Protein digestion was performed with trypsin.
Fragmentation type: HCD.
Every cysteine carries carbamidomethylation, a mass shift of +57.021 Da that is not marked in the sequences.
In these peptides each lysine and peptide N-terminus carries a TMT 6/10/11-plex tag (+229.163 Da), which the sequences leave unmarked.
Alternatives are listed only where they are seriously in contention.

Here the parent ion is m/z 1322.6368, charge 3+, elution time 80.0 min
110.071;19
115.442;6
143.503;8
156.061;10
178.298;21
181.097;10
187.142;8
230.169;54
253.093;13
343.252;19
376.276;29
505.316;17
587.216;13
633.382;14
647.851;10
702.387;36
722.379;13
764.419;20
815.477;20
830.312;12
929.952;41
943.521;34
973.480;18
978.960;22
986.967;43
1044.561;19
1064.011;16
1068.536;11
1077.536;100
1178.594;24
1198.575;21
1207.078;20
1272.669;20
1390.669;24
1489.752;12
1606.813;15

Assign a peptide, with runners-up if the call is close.
LTEELQTVENGYHDNPTLEVM(+15.99)ETPSEMQEK
Assignment confidence: 0.99
Next best: none found

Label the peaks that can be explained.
{"y7": 1077.536, "whole tag": 230.169, "b15 2+": 986.967, "b14 2+": 929.952, "b4": 702.387, "b6": 943.521, "y1": 376.276, "y10-CH4SO": 1390.669, "y8": 1178.594, "b19-NH3 2+": 1198.575, "y4": 764.419, "b9": 1272.669, "b5": 815.477, "b19 2+": 1207.078, "b7": 1044.561, "b1": 343.252, "immonium H": 110.071, "y2": 505.316, "b12": 1606.813, "y3": 633.382, "int HD": 253.093}